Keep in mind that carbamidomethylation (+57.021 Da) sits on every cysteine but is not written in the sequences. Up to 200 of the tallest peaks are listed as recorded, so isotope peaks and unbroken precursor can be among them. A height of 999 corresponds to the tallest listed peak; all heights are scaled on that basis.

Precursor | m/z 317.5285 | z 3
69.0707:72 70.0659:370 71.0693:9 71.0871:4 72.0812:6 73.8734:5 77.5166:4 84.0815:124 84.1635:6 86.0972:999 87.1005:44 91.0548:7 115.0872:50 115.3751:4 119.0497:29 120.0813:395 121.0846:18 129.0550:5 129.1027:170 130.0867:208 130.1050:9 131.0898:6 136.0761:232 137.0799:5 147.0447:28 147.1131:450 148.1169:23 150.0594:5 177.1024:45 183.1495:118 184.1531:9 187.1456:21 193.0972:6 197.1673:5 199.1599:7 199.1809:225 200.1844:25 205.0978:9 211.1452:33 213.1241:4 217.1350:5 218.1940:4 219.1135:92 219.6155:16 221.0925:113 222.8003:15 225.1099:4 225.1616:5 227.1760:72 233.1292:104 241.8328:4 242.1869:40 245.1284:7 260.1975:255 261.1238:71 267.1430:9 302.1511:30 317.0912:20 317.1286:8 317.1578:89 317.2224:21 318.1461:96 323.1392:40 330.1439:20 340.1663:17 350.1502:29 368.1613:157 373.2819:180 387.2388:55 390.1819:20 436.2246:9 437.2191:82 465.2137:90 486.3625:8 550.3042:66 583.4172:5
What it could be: {"YGFPIIIK": 0.99}
Elemental formula: C49H75N9O10; Calculated mass: 949.5637 Da; Precursor error: -0.0 ppm; Explained intensity: 82%; Bond coverage: 6 of 7; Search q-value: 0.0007; From protein: Pyruvate carboxylase (SMACR_05967, A0A8S8ZUM7); Taxon: Sordaria macrospora; Order not shown by the fragments: Y1-G2
Ions assigned: 147.1131 y1 | 260.1975 y2 | 373.2819 y3 | 187.1456 y3++ | 486.3625 y4 | 583.4172 y5 | 221.0925 b2 | 368.1613 b3 | 465.2137 b4 | 129.1027 y1-H2O | 130.0867 y1-NH3 | 242.1869 y2-H2O | 350.1502 b3-H2O | 193.0972 a2 | 340.1663 a3 | 437.2191 a4 | 177.1024 int(GF-CO) | 183.1495 int(PI-CO) | 199.1809 int(II-CO) | 205.0978 int(GF) | 211.1452 int(PI) | 217.1350 int(FP-CO) | 227.1760 int(II) | 245.1284 int(FP) | 302.1511 int(GFP) | 70.0659 P immonium | 84.0815 K-NH3 immonium | 86.0972 L/I immonium | 120.0813 F immonium | 136.0761 Y immonium | 71.0693 P immonium 13C | 87.1005 L/I immonium 13C | 121.0846 F immonium 13C | 130.1050 y1-H2O 13C | 131.0898 y1-NH3 13C | 137.0799 Y immonium 13C | 148.1169 y1 13C | 184.1531 int(PI-CO) 13C | 200.1844 int(II-CO) 13C

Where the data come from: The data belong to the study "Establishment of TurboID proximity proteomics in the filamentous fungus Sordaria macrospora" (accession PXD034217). Sample from Sordaria macrospora. Digestion enzyme: trypsin. Instrument of acquisition: Q Exactive HF. The peak lists were processed by MaxQuant, which moves fragments of known charge to their 1+ m/z.